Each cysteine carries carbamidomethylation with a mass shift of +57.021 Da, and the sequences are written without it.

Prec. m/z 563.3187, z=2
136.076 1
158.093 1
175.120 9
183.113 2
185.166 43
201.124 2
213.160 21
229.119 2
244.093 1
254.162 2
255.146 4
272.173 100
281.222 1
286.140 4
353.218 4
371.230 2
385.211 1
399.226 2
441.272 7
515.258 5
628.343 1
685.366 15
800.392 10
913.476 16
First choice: LVLDGIQDPR (confidence 99%)
Molecular formula: C49H84N14O16
Error: +3.4 ppm
Intensity explained: 96%
Protein match: rRNA methyltransferase 1, mitochondrial (MRM1, Q6IN84)
Organism: Homo sapiens
Labelled peaks: 175.120: y1 | 272.173: y2 | 515.258: y4 | 628.343: y5 | 685.366: y6 | 800.392: y7 | 913.476: y8 | 213.160: b2 | 441.272: b4 | 158.093: y1-NH3 | 254.162: y2-H2O | 255.146: y2-NH3 | 185.166: a2 | 201.124: internal-LD-CO | 229.119: internal-LD | 244.093: internal-QD | 286.140: internal-LDG | 385.211: internal-VLDG | 399.226: internal-LDGI

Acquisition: Sample species: Homo sapiens. These are HCD spectra.